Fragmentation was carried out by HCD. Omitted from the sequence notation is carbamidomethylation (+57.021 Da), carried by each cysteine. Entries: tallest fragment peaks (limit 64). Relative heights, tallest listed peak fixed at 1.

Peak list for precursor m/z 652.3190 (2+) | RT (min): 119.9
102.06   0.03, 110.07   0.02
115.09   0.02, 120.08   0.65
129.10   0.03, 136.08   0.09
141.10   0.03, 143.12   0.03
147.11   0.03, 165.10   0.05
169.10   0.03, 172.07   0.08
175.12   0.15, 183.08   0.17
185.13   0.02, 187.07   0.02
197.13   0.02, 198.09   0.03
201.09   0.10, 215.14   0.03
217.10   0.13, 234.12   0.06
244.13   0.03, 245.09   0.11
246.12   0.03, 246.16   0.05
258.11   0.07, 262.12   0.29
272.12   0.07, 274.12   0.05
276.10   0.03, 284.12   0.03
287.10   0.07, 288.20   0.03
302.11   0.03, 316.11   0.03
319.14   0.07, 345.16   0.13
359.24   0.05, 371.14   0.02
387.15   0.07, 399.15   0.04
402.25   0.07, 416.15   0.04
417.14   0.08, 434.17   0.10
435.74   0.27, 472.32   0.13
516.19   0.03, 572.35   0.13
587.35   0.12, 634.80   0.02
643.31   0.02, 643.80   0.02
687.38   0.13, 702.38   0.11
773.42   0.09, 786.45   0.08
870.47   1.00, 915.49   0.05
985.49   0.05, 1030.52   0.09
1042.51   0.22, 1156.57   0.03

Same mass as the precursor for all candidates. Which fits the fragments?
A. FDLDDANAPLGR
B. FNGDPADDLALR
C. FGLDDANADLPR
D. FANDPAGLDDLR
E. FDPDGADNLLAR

B
Matched b and y ions per candidate: 2 for A, 15 for B, 2 for C, 3 for D and 5 for E.

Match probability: 99%
Labelled peaks:
m/z 120.08: immonium F
m/z 141.10: internal-PA-28
m/z 169.10: internal-PA
m/z 172.07: internal-NG
m/z 175.12: y1
m/z 185.13: internal-LA
m/z 187.07: internal-AD
m/z 234.12: a2
m/z 245.09: b2-17
m/z 262.12: b2
m/z 284.12: internal-DPA
m/z 287.10: internal-NGD
m/z 288.20: y2
m/z 302.11: b3-17
m/z 319.14: b3
m/z 359.24: y3
m/z 399.15: internal-DPAD
m/z 416.15: b4-18
m/z 417.14: b4-17
m/z 434.17: b4
m/z 435.74: y8^2+
m/z 472.32: y4
m/z 587.35: y5
m/z 643.31: precursor-18^2+
m/z 643.80: precursor-17^2+
m/z 702.38: y6
m/z 773.42: y7
m/z 870.47: y8
m/z 985.49: y9
m/z 1042.51: y10
m/z 1156.57: y11